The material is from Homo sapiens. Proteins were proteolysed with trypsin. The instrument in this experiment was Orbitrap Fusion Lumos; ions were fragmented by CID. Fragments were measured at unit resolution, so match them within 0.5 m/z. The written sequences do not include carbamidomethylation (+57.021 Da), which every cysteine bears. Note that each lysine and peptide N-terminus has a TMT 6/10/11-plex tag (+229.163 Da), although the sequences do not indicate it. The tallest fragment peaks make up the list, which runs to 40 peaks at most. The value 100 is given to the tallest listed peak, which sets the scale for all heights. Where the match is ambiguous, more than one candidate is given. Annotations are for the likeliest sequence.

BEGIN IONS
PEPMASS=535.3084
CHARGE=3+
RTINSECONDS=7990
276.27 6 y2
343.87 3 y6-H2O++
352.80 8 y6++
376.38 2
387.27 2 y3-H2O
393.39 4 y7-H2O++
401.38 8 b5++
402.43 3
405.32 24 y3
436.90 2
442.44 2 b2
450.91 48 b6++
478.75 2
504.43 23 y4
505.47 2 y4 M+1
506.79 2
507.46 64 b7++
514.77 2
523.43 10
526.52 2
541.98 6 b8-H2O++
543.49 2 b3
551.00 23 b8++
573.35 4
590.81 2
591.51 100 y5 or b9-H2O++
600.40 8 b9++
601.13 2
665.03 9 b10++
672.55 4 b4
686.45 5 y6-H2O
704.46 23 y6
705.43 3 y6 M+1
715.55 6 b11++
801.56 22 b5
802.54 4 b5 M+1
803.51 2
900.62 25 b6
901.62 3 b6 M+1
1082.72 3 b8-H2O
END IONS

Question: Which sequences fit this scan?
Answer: LVTEEVLSVETR
Posterior probability: 99%